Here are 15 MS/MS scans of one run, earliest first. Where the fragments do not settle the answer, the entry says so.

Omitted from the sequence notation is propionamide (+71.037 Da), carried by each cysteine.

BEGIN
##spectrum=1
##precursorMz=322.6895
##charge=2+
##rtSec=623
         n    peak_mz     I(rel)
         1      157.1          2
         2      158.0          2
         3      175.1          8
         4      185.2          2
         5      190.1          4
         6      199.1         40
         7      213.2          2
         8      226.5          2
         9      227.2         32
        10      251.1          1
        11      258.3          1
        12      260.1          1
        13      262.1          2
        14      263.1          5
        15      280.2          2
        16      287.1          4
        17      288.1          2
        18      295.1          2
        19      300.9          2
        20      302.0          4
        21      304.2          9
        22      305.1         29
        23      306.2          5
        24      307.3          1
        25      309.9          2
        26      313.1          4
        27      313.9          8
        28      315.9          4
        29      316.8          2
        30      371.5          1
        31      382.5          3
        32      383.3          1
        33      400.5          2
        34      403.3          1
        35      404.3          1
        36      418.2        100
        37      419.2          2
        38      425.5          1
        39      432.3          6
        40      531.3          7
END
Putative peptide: unidentified

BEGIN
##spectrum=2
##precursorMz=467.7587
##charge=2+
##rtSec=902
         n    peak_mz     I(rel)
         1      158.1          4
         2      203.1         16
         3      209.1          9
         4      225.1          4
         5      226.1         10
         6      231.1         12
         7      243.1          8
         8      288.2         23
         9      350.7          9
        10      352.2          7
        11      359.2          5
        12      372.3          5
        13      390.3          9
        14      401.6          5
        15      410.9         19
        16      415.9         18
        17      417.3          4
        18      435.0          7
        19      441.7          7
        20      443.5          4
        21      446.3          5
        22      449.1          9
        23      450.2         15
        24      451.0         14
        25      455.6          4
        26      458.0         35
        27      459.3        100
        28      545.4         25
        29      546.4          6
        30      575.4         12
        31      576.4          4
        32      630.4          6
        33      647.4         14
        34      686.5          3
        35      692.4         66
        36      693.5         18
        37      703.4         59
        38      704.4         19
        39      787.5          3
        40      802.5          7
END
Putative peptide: NKFQEIR, 85%
Mods: none; Precursor mass error: -0.4 ppm; Cleavages seen: 5 of 6
Peak identities: 158.1: y(1)-NH3, 225.1: b(2)-H2O, 226.1: b(2)-NH3, 243.1: b(2), 288.2: y(2), 372.3: b(3)-H2O, 390.3: b(3), 410.9: y(6)++, 417.3: y(3), 545.4: y(4), 546.4: y(4) isotope, 630.4: b(5)-NH3, 647.4: b(5), 692.4: y(5), 693.5: y(5) isotope, 802.5: y(6)-H2O

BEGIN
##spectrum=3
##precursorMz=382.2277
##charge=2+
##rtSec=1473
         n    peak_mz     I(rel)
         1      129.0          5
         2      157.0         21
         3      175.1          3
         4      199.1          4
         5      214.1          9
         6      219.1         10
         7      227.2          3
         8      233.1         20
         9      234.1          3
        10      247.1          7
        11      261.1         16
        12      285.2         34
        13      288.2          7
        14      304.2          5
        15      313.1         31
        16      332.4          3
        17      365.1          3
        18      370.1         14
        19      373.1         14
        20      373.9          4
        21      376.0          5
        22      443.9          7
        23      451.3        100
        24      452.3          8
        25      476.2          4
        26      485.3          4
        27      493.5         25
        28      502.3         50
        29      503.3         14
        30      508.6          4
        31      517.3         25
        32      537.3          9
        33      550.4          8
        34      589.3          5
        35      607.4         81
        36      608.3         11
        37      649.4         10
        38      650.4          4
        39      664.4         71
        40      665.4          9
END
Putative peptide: VGGVYLR, 95%
Mods: none; Precursor mass error: +2.6 ppm; Cleavages seen: 6 of 6
Peak identities: 129.0: a(2), 157.0: b(2), 175.1: y(1), 214.1: b(3), 288.2: y(2), 304.2: y(5)++, 313.1: b(4), 373.1: p-H2O++, 451.3: y(3), 452.3: y(3) isotope, 476.2: b(5), 550.4: y(4), 589.3: b(6), 607.4: y(5), 608.3: y(5) isotope, 664.4: y(6), 665.4: y(6) isotope

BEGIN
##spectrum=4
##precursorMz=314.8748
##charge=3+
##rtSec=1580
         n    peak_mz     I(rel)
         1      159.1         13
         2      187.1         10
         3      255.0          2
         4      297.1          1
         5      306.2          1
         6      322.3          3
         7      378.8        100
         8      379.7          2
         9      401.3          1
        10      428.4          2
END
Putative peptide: SVIINLKR, 90%
Mods: none; Precursor mass error: +0.4 ppm; Cleavages seen: 2 of 7
Peak identities: 159.1: a(2), 187.1: b(2), 322.3: y(5)++, 378.8: y(6)++

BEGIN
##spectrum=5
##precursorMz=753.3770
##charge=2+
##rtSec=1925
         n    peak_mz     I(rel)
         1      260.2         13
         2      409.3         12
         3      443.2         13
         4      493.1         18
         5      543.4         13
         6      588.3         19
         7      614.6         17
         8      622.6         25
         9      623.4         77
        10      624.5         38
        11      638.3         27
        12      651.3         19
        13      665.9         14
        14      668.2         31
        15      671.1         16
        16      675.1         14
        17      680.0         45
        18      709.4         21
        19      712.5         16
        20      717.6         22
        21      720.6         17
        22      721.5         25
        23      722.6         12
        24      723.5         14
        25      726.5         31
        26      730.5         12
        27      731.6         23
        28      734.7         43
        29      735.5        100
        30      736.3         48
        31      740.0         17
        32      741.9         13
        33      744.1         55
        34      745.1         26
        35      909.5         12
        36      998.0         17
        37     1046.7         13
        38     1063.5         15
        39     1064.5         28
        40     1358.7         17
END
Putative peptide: no peptide assigned

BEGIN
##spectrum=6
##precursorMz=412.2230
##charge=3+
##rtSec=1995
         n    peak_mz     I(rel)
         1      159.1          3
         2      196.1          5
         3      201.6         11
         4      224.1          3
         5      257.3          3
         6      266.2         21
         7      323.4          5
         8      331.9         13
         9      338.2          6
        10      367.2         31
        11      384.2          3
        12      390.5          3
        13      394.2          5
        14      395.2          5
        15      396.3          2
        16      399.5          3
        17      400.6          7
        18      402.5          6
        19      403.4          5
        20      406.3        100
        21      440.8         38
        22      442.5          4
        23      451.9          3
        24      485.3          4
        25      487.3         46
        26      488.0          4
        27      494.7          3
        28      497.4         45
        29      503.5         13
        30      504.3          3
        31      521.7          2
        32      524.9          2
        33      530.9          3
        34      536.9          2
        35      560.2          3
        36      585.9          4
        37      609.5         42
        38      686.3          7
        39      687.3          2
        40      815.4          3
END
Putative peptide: QLLFSDEARR, 99%
Mods: none; Precursor mass error: +0.5 ppm; Cleavages seen: 6 of 9
Peak identities: 201.6: y(3)++, 224.1: b(2)-H2O, 266.2: y(4)++, 331.9: y(8)+++, 338.2: b(3)-NH3, 367.2: y(6)++, 384.2: y(3)-H2O, 402.5: y(3), 406.3: p-H2O+++, 440.8: y(7)++, 485.3: b(4)-NH3, 497.4: y(8)++, 530.9: b(9)++, 686.3: b(6)-H2O, 815.4: b(7)-H2O

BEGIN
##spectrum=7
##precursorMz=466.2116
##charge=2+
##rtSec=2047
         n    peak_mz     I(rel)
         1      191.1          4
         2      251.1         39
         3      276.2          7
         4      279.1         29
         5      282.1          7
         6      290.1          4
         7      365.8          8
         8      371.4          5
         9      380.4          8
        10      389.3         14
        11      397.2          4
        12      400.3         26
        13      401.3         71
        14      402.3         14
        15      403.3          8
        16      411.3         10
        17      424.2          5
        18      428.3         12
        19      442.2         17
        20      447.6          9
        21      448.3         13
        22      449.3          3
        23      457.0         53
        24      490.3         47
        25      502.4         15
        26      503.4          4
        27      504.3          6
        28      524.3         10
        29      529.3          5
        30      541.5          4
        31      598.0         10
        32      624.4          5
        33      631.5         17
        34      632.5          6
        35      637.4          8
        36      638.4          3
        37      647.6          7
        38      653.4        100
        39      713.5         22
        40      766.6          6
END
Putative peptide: DYYSLDR, 70%
Peak identities: 251.1: a(2), 279.1: b(2), 290.1: y(2), 403.3: y(3), 424.2: b(3)-H2O, 442.2: b(3), 457.0: p-H2O++, 490.3: y(4), 529.3: b(4), 624.4: b(5)-H2O, 653.4: y(5)

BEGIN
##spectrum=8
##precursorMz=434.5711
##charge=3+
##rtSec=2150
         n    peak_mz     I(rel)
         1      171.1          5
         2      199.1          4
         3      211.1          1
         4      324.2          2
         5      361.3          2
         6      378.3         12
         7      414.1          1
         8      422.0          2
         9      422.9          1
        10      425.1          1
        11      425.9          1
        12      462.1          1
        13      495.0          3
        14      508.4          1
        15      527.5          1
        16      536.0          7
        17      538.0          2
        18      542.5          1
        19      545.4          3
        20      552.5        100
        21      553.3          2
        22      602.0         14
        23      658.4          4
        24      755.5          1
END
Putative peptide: VVDMNVEALRR, 80%
Peak identities: 171.1: a(2), 199.1: b(2), 495.0: y(8)++, 552.5: y(9)++, 602.0: y(10)++, 658.4: b(6)

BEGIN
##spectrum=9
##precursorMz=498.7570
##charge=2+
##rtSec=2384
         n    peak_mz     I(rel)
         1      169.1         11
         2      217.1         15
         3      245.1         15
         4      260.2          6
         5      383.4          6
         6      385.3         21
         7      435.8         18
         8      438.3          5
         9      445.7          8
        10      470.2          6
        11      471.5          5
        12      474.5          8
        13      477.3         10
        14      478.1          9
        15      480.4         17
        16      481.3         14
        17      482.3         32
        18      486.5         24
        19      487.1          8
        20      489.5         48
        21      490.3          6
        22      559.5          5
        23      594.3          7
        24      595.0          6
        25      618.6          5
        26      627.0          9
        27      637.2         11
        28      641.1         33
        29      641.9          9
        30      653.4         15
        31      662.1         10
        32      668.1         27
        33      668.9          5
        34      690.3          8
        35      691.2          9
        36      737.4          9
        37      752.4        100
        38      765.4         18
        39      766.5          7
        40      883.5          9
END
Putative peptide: IMVDYDIK, 75%
Peak identities: 217.1: a(2), 245.1: b(2), 260.2: y(2), 489.5: p-H2O++, 594.3: a(5), 653.4: y(5), 737.4: b(6), 752.4: y(6), 883.5: y(7)

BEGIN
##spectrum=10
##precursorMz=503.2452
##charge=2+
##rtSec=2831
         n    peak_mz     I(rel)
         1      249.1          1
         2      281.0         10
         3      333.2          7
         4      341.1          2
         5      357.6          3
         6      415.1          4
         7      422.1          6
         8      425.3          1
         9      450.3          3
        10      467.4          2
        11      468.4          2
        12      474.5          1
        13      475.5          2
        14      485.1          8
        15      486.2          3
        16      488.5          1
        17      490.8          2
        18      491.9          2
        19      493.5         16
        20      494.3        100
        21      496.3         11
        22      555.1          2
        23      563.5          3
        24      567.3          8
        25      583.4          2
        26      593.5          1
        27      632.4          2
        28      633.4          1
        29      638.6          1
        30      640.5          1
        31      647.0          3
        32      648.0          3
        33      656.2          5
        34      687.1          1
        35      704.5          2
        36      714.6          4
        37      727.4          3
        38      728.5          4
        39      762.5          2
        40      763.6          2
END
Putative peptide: QYFAYWK, 75%
Peak identities: 333.2: y(2), 357.6: y(5)++, 422.1: b(3)-NH3, 494.3: p-H2O++, 496.3: y(3), 567.3: y(4), 656.2: b(5)-NH3, 714.6: y(5)

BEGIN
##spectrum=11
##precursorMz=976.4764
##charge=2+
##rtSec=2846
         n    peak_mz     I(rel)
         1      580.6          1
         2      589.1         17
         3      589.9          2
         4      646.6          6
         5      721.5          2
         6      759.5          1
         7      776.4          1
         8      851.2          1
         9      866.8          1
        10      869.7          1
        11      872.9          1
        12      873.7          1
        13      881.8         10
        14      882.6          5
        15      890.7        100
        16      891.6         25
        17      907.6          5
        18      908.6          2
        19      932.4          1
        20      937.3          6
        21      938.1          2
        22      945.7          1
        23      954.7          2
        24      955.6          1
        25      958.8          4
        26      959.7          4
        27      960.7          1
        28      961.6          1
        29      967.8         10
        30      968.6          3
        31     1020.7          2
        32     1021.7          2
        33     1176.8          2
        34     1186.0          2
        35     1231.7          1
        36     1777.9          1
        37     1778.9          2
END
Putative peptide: GDGTSNEDRISVFNSVVR, 90%
Mods: none; Precursor mass error: -0.7 ppm; Cleavages seen: 7 of 17
Peak identities: 589.1: y(10)++, 646.6: y(11)++, 721.5: y(6), 881.8: y(16)-H2O++, 890.7: y(16)++, 907.6: y(8), 908.6: y(8) isotope, 967.8: p-H2O++, 1020.7: y(9), 1021.7: y(9) isotope, 1231.7: b(12), 1777.9: b(17)

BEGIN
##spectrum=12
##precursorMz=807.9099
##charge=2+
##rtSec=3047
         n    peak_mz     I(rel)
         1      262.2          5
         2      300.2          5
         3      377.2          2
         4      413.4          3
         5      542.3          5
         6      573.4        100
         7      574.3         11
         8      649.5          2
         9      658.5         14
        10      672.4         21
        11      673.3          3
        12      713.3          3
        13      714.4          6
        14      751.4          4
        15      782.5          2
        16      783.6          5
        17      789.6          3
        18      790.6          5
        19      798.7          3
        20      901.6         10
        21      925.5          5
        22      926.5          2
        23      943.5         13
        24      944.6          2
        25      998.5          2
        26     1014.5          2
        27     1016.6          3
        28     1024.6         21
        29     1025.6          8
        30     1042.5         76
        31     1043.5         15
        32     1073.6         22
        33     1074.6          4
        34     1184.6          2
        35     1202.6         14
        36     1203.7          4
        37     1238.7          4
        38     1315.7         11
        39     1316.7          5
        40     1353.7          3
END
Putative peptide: IWLEGDTQVPVDSR, 99%
Mods: none; Precursor mass error: +0.2 ppm; Cleavages seen: 10 of 13
Peak identities: 262.2: y(2), 300.2: b(2), 377.2: y(3), 413.4: b(3), 542.3: b(4), 573.4: y(5), 574.3: y(5) isotope, 649.5: y(12)-H2O++, 658.5: y(12)++, 672.4: y(6), 673.3: y(6) isotope, 714.4: b(6), 751.4: y(13)++, 782.5: y(7)-H2O, 783.6: y(7)-NH3, 901.6: y(8), 925.5: b(8)-H2O, 943.5: b(8), 944.6: b(8) isotope, 998.5: y(9)-H2O, 1016.6: y(9), 1024.6: b(9)-H2O, 1042.5: b(9), 1043.5: b(9) isotope, 1073.6: y(10), 1074.6: y(10) isotope, 1184.6: y(11)-H2O, 1202.6: y(11), 1203.7: y(11) isotope, 1238.7: b(11), 1315.7: y(12), 1316.7: y(12) isotope, 1353.7: b(12)

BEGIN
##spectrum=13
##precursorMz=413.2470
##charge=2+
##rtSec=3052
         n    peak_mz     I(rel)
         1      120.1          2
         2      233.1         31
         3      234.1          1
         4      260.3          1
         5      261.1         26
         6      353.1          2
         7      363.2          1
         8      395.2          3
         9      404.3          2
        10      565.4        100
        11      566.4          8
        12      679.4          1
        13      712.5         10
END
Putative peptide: LFFSALK, 99%
Mods: none; Precursor mass error: -0.2 ppm; Cleavages seen: 4 of 6
Peak identities: 120.1: imm(F), 233.1: a(2), 260.3: y(2), 261.1: b(2), 404.3: p-H2O++, 565.4: y(5), 566.4: b(5), 679.4: b(6), 712.5: y(6)

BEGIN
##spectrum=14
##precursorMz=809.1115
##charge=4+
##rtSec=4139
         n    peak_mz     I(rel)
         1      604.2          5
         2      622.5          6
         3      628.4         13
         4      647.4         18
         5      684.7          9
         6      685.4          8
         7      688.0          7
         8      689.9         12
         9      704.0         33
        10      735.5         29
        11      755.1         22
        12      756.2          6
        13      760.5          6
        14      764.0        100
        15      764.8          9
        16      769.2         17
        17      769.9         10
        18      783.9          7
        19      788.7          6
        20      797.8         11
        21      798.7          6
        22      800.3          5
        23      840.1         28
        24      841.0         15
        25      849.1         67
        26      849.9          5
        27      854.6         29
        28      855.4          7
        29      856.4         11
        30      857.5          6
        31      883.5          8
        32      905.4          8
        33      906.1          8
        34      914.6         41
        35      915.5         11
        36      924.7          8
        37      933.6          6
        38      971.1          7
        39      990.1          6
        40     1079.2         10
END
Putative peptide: not identified

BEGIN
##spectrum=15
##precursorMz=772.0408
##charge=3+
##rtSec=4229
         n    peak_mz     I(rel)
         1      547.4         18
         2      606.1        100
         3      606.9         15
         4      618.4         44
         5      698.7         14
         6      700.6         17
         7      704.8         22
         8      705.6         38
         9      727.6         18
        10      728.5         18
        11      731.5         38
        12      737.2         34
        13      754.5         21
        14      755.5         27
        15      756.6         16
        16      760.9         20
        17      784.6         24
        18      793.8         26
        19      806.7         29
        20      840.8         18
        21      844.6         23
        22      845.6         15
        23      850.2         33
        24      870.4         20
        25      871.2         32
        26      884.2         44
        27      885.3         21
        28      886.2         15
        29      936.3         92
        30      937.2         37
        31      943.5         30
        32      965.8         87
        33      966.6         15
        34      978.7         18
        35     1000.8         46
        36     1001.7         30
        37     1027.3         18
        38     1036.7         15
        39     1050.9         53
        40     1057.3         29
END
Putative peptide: none found

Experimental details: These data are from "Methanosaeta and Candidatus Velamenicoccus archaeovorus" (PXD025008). Metaproteomics of a methanogenic limonene-degrading enrichment culture containing Methanosaeta and the Omnitrophica (OP3) epibiont Candidatus Velamenicoccus archaeovorus, to study its predatory metabolism. Two replicate cultures were split by differential centrifugation into three cell fractions (10kS cells, 100S aggregates, 100S cells), each separated by SDS-PAGE into 10 gel slices. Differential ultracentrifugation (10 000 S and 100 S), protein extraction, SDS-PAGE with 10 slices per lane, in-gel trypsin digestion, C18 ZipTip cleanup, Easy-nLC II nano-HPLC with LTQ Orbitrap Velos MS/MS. Sample details: run type: fraction series; organism: Methanosaeta and Candidatus Velamenicoccus archaeovorus (enrichment culture); material: cells; medium: methanogenic medium with limonene as carbon source; extract: 10 000 S pellet (10kS cells); fraction: gel slice 10. Proteolysis: trypsin. The instrument in this experiment was LTQ Orbitrap Velos; ions were fragmented by CID. Fragment m/z values are accurate only to about 0.5.